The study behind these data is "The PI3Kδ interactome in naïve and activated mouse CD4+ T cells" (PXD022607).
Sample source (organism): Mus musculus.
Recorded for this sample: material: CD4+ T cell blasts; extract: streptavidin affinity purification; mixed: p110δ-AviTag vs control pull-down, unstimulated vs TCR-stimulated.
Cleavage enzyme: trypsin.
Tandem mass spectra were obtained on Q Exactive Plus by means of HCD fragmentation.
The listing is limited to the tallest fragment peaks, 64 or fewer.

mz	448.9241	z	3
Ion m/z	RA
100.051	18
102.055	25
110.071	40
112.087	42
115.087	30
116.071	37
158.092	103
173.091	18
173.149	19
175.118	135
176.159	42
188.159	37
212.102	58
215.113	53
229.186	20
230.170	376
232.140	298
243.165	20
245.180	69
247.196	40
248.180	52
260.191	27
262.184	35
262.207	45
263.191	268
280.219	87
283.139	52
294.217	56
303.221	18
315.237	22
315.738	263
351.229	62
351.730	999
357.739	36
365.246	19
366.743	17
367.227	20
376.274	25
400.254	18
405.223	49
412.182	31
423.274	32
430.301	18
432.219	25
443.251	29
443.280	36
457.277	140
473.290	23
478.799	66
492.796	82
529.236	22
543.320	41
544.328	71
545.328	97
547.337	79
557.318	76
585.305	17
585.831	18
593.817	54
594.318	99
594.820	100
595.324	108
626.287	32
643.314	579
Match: (+229.16)-K(+229.16)DPNAEGR
Confidence: confident
Lower-ranked matches: n/a
Mods: a TMT 6/10/11-plex tag on the N-terminus and a TMT 6/10/11-plex tag on K1 | Molecular formula: C51[13C]8H99N15[15N]2O18 | Monoisotopic mass: 1343.7563 Da | Intensity explained: 59% | Backbone bonds with an ion: 7 of 7 | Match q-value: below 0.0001 | Protein match: Activating signal cointegrator 1 complex subunit 1 (Ascc1, Q9D8Z1) | Protein positions: 286-293 | Neutral mass: 1343.750 Da | Residues whose order the peaks leave open: none
Labelled peaks: 351.730: b2++, 643.314: y6, 230.170: tag ion, 232.140: y2, 457.277: b4++, 175.118: y1, 158.092: y1-NH3, 492.796: b5++, 557.318: b6++, 212.102: PN internal, 294.217: b1++, 215.113: y2-NH3, 283.139: PNA internal, 112.087: immonium R-NH3, 626.287: y6-NH3, 412.182: PNAE internal, 443.251: parent-NH3+++, 432.219: y4, 102.055: immonium E, 529.236: y5-NH3, 400.254: b3++, 585.831: b7++